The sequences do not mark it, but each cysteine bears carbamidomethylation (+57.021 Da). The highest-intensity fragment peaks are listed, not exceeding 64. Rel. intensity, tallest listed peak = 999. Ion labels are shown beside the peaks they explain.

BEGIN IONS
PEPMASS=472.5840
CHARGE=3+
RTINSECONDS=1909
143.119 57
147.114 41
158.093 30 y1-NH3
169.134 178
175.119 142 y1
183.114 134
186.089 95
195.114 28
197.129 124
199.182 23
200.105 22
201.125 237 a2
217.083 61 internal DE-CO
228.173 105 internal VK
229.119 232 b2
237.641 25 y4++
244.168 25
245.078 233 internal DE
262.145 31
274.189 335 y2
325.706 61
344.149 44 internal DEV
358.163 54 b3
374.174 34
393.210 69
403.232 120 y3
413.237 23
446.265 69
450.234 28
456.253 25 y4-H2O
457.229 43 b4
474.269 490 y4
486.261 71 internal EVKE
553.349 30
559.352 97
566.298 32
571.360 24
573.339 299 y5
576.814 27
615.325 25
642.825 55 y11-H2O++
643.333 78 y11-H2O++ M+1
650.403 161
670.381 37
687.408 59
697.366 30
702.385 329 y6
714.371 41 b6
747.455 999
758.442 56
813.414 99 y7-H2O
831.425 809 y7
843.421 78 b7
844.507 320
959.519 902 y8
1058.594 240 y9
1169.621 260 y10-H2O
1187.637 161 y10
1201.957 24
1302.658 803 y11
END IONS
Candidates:
1. LDEVKEQ[Deamidated]VAEVR | 0.99
Elemental formula: C60H102N16O23
Calculated mass: 1414.7304 Da
Bonds covered: 11 of 11
Protein's organism: Homo sapiens
Observed mass: 1414.730 Da
Order not shown by the fragments: none

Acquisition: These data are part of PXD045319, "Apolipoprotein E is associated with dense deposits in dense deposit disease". Origin (species): Homo sapiens. Conditions of this sample: material: laser-microdissected glomeruli (FFPE kidney biopsy); clinical group: dense deposit disease. The proteins had been digested by trypsin.